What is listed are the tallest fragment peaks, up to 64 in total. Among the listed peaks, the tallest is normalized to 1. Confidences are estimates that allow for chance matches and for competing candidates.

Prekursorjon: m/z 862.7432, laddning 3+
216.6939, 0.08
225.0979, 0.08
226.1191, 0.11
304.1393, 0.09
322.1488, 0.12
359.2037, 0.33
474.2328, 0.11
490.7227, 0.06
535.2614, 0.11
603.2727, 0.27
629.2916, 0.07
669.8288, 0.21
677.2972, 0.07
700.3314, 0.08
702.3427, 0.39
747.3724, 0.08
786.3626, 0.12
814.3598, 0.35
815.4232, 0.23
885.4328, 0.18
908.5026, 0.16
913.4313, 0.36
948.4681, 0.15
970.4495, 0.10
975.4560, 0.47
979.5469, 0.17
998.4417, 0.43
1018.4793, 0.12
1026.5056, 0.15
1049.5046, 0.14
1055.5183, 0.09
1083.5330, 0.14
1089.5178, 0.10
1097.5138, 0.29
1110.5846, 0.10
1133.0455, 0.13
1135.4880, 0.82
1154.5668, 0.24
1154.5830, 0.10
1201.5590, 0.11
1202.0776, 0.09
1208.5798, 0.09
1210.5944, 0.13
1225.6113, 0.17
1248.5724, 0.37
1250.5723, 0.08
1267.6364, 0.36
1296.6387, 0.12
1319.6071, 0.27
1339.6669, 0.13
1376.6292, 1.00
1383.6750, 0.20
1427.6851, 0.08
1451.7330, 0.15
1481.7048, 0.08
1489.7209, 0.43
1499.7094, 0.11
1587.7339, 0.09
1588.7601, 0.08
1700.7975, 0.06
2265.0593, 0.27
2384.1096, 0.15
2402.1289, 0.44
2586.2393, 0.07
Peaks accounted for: [(359.2037, "y3"), (474.2328, "y4"), (603.2727, "y5"), (702.3427, "y6"), (815.4232, "y7"), (975.4560, "y8"), (1135.4880, "y9"), (1248.5724, "y10"), (1319.6071, "y11"), (1376.6292, "y12"), (1489.7209, "y13"), (1588.7601, "y14"), (1089.5178, "y19^2"), (2265.0593, "y20"), (1133.0455, "y20^2"), (2402.1289, "y21"), (1201.5590, "y21^2"), (322.1488, "b3"), (998.4417, "b9"), (1097.5138, "b10"), (1210.5944, "b11"), (669.8288, "b13^2"), (1451.7330, "b14"), (2384.1096, "y21-18"), (304.1393, "b3-18"), (490.7227, "b9-18^2"), (970.4495, "a9"), (225.0979, "internal HS")]
Proposed peptide: SPHSSVHEHVLGALC[+57.0215]C[+57.0215]LVEDSPR [99%]
PTMs: carbamidomethylation on C15 and carbamidomethylation on C16
Cleavages seen: 15 of 22
Protein: Hsp70-binding protein 1 (hspbp1, A0A8N1Z3C4)
Organism: Danio rerio
Order taken from the database: S1-P2, S5-H9, S21-R23

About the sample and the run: The biological material was derived from Danio rerio. Recorded for this sample: material: regenerating mandible tissue. The proteins were cleaved with trypsin. Spectrometer: Q Exactive HF. The peak lists were processed by MaxQuant, which moves fragments of known charge to their 1+ m/z.